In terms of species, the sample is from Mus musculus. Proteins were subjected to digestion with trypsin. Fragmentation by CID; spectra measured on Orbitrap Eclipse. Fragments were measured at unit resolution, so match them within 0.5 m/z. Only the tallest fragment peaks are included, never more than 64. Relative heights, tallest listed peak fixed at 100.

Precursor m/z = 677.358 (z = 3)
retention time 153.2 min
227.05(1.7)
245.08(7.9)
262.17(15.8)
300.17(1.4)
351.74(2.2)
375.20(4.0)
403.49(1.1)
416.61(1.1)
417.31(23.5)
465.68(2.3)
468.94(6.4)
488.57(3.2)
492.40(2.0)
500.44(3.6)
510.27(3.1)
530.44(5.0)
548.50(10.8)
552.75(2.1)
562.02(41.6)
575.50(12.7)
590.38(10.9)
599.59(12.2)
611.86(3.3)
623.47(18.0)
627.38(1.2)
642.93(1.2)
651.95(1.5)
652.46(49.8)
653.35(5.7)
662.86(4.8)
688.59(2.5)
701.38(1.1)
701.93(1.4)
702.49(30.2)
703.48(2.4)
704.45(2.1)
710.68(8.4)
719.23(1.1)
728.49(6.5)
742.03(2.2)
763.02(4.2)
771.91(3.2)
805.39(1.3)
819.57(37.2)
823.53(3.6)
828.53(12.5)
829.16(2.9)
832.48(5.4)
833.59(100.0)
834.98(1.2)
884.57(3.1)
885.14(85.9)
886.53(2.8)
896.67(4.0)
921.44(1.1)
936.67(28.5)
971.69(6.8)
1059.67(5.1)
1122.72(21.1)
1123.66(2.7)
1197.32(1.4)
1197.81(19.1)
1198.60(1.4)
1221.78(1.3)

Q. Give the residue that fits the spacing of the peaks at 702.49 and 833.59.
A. A residue mass of 131.04, that of methionine (M), matches the observed gap of 131.10.

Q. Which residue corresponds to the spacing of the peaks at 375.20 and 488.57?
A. The residue matching the gap of 113.37 is leucine or isoleucine (L/I), residue mass 113.08.

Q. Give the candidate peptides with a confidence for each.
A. (+304.21)-GADPGMPEPSVLSLLWG, confident, 99%

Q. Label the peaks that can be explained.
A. y2 at 262.17; y3 at 375.20; y4 at 488.57; y5 at 575.50; y6 at 688.59; y9 at 971.69; y11 at 1197.81; b3 at 548.50; b5 at 702.49; b6 at 833.59; b6²⁺ at 417.31; b8 at 1059.67; b12²⁺ at 728.49; b14²⁺ at 828.53; b15²⁺ at 885.14; b13-H2O²⁺ at 763.02; b14-H2O²⁺ at 819.57; b5 13C at 703.48

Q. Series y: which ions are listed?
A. y2, y3, y4, y5, y6, y9 and y11.

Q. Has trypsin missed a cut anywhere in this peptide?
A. No, none.

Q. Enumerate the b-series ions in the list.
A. b3, b5, b6, b8, b12, b14 and b15.

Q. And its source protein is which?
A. Mitochondrial import receptor subunit TOM7 homolog (Tomm7, Q9D173), residues 39 to 55.